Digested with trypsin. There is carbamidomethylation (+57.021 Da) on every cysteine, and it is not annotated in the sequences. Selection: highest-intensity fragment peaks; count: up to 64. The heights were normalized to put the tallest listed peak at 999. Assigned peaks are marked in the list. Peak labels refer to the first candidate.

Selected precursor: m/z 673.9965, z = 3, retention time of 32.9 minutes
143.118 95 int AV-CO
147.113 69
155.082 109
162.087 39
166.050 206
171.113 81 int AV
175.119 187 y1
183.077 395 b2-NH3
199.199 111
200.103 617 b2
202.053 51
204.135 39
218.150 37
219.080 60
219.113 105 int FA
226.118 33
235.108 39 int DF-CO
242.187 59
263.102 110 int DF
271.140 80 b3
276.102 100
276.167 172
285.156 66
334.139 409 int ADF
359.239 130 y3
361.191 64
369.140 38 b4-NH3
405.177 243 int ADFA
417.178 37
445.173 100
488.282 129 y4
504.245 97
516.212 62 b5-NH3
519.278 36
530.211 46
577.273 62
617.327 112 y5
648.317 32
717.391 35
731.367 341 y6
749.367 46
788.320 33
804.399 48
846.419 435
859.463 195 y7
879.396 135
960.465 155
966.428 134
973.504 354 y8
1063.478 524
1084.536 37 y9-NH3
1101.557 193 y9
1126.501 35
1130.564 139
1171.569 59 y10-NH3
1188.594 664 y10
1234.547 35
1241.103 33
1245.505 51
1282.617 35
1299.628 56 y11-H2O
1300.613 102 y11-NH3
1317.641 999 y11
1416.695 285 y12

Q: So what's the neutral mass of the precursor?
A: 2018.968 Da, calculated as (m/z − 1.00728) × 3.

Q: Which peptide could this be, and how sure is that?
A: AQADFAVESQNKNEEAIR (almost certain)
Probably co-isolated: AM(+15.99)GLNPTESDIGK/2 at m/z 674.82, with y1 147.113, y2 204.135, b2 219.080, b3 276.102, y5 519.278, y6 648.317, y7 749.367, y8 846.419, y9 960.465, y11 1130.564